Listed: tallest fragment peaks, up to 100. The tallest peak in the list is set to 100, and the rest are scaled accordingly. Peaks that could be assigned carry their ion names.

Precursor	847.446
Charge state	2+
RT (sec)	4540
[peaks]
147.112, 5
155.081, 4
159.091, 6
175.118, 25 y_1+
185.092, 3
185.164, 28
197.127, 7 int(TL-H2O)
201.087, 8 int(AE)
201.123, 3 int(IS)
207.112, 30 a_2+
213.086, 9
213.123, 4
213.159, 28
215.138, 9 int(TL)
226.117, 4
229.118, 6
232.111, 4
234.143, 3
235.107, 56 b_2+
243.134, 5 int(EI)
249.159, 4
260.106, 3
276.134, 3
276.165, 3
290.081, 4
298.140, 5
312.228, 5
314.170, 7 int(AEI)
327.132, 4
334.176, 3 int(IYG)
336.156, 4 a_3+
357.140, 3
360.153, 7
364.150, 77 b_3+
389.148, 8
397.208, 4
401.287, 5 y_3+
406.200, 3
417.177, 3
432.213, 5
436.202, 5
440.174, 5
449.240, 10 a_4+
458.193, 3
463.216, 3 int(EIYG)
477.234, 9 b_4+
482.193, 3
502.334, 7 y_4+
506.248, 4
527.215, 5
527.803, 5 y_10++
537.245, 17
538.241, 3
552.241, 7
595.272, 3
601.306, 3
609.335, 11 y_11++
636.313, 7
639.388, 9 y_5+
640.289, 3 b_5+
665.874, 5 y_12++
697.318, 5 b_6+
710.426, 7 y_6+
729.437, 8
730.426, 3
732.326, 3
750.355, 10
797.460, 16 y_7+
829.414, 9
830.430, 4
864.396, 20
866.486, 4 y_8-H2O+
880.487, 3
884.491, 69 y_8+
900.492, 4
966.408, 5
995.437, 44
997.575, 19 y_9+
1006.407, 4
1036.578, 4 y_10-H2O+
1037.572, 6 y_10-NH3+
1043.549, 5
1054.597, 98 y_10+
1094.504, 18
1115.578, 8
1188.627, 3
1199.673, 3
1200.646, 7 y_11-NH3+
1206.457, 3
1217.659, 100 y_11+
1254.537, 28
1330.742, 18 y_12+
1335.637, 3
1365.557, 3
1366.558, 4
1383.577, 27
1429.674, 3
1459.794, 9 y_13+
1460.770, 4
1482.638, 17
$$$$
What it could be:
1. YAEIYGISSAHTLLR [0.99]
Mods: none
Elemental formula: C77H120N20O23
Calculated mass: 1692.8835 Da
From protein: Alpha-aminoadipic semialdehyde synthase, mitochondrial (AASS, Q9UDR5)
Position in protein: 708-722
Organism: Homo sapiens
Measured neutral mass: 1692.877 Da
Stretches of unproven order: Y1-A2
Apparently also in the isolation window: LVVEC[+57.0215]VMNNVTC[+57.0215]TR, 2+, precursor 847.90. Ions: 213.159 b_2+, 276.165 y_2+, 312.228 b_3+, 537.245 y_4+, 636.313 y_5+, 750.355 y_6+, 864.396 y_7+, 995.437 y_8+, 1094.504 y_9+, 1254.537 y_10+, 1383.577 y_11+, 1482.638 y_12+

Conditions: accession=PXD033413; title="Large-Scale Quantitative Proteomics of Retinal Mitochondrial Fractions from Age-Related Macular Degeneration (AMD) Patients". In terms of species, the sample is from Homo sapiens. Conditions of this sample: material: retinal pigment epithelium, organelle-enriched fraction; clinical group: early AMD (Minnesota Grading System stage 2). Digested with trypsin. Recorded on Orbitrap Fusion Lumos.